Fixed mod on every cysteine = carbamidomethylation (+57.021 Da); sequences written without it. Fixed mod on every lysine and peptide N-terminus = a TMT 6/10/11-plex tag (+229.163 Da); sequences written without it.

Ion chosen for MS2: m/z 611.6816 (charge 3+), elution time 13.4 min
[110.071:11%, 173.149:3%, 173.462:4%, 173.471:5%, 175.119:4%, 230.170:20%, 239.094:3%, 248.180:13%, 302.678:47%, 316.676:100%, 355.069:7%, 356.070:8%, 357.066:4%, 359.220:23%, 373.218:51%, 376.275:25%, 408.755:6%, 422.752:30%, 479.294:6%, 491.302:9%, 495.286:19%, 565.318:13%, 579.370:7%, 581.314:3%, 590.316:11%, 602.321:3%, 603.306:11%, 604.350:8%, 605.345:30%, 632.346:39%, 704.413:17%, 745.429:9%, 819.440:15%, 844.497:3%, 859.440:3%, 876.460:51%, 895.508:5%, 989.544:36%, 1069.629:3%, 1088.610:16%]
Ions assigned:
376.275  y1
491.302  y2
605.345  y3
704.413  y4
819.440  y5
876.460  y6
989.544  y7
1088.610  y8
495.286  b3
632.346  b4
316.676  b4++
745.429  b5
373.218  b5++
844.497  b6
422.752  b6++
479.294  b7++
565.318  b9++
859.440  y6-NH3
604.350  a4
110.071  immonium H
230.170  cleaved tag
Interpretation: HGAHIVLGDVNDK - 99%
Modifications: only the fixed ones; Elemental formula: C75[13C]8H135N21[15N]2O23; Monoisotopic mass: 1832.0310 Da; Precursor error: -4.4 ppm; Cleavages seen: 10 of 12; Source protein: NAD(P)-binding protein (CTHT_0014720, G0S1T2); Location: 64-76; Organism: Chaetomium thermophilum; Neutral mass: 1832.023 Da; Order not shown by the fragments: H1-A3

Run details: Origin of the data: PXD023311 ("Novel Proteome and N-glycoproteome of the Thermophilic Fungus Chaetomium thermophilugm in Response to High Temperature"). The sample analysed here came from Thermochaetoides thermophila. Recorded for this sample: strain: CGMCC 3.17990; material: mycelium; medium: CCM medium; time: 3 days growth; temperature: 30, 50 and 55 °C mixed in one TMT set; fraction: 17. Protease used: trypsin. Instrument: Q Exactive Plus, HCD.